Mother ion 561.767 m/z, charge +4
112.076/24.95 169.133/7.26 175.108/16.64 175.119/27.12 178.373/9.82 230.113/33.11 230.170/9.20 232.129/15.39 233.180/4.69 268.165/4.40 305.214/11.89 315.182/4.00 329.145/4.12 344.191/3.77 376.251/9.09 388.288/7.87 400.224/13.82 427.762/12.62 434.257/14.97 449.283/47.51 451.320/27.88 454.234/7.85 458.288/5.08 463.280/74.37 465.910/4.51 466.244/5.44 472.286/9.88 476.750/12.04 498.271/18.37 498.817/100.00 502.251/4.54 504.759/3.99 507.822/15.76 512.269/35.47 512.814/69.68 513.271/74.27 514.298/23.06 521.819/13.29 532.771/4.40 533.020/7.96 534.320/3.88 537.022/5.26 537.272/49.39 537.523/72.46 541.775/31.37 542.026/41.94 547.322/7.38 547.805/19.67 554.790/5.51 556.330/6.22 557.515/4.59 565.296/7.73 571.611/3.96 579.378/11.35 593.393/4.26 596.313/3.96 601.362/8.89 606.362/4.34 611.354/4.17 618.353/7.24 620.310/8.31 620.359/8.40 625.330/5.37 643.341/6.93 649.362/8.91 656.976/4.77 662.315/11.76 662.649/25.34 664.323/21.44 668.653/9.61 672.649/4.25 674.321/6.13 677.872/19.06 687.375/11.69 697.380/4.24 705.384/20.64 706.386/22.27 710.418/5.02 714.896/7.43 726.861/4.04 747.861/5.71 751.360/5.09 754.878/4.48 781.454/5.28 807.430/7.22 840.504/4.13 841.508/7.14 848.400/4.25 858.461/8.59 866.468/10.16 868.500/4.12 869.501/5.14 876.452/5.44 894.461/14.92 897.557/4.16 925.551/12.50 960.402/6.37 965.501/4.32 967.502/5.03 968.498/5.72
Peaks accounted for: 175.12: y1 | 514.30: y4 | 643.34: y5 | 400.22: y6++ | 513.27: y8++ | 434.26: b1 | 565.30: b2 | 751.36: b4 | 454.23: b5++ | 625.33: y5-H2O | 504.76: y8-NH3++ | 554.79: y9-H3PO4++ | 620.31: y10-H3PO4++ | 674.32: b9-H3PO4++ | 537.27: prec-H3PO4++++ | 557.52: prec-NH3++++ | 305.21: tag ion | 537.52: prec-H3PO4++++ isotope
Candidates, best first:
1. (+304.21)-EMADRMT(+79.97)PEREPLER (prob. 0.99)
Molecular formula: C83[13C]7H152N25[15N]2O33PS2
Calculated mass: 2243.0400 Da

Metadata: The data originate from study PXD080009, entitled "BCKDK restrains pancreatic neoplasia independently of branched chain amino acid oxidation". Source organism: Mus musculus. Pancreas ground under liquid nitrogen, lysed with SDC, S-trap tryptic digestion, TMTpro 16-plex labelling, Fe-NTA phosphopeptide enrichment, nanoLC Orbitrap Fusion Lumos with FAIMS, DDA hrMS2. Recorded for this sample: material: pancreas tissue; extract: phosphopeptide enrichment (Fe-NTA). Digest: trypsin. The instrument in this experiment was Orbitrap Fusion Lumos; ions were fragmented by HCD.